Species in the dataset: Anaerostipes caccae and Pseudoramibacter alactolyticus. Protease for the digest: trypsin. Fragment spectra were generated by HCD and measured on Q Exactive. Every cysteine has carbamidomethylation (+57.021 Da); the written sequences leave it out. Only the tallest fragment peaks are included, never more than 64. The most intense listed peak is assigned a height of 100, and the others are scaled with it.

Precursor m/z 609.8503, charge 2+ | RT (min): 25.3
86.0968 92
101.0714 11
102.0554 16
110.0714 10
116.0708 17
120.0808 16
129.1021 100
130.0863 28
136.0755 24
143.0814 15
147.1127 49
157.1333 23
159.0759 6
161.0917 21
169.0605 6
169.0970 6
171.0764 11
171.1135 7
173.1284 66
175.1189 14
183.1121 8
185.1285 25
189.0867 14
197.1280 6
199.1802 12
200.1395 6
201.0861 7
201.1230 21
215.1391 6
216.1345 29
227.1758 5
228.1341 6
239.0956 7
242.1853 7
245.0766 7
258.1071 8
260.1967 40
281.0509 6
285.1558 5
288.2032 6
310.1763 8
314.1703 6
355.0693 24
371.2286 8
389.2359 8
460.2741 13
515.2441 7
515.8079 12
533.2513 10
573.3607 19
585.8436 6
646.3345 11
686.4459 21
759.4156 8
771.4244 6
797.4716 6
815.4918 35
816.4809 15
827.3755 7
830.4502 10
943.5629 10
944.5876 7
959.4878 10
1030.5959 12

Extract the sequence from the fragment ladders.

Precursor at m/z 609.8503 and 2+, hence neutral mass 1217.686 Da.

y ladder as read from the C-terminus, with water plus a proton (19.018) as the base:
y1 147.1127: +128.0949 = K
y2 260.1967: +113.0840 = L/I
y3 389.2359: +129.0392 = E
y4 460.2741: +71.0382 = A
y5 573.3607: +113.0866 = L/I
y6 686.4459: +113.0852 = L/I
y7 815.4918: +129.0459 = E
End of the y ladder to MH+: 403.20 = a gap that this step does not resolve

Reading from the N-terminal end, the b series starts at a proton (1.007):
b2 189.0867: +188.0794 = possibly G + M, or S + T
b(n) 533.2513: +344.1646 = a gap that this step does not resolve
b(n) 646.3345: +113.0832 = L/I
b(n) 759.4156: +113.0811 = L/I
b(n) 830.4502: +71.0346 = A
b(n) 959.4878: +129.0376 = E
Spacing between the final b ion and MH+ minus water: 241.19 = possibly K + L/I

Between the cleavages of b 189.0867 and y 815.4918, by the precursor mass: 215.12 = possibly K + S

Partial sequence: (188.0794 Da)(215.12 Da)ELLAELK. L = Leu or Ile.

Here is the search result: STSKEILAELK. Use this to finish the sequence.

188.0794 Da is ST, whose residues add up to 188.080.
215.12 Da is SK, whose residues add up to 215.127.
The peptide's calculated mass is 1217.687 Da.

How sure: confident, 99%
Marked peaks:
147.1127	y1
260.1967	y2
389.2359	y3
460.2741	y4
573.3607	y5
686.4459	y6
815.4918	y7
943.5629	y8
1030.5959	y9
515.8079	y9^2
189.0867	b2
533.2513	b5
646.3345	b6
759.4156	b7
830.4502	b8
959.4878	b9
129.1021	y1-H2O
130.0863	y1-NH3
242.1853	y2-H2O
371.2286	y3-H2O
797.4716	y7-H2O
171.0764	b2-H2O
258.1071	b3-H2O
515.2441	b5-H2O
161.0917	a2
157.1333	LA-CO internal
185.1285	LA internal
199.1802	IL-CO internal
201.0861	AE internal
216.1345	SK internal
227.1758	IL internal
314.1703	LAE internal
86.0968	Imm-L/I
102.0554	Imm-E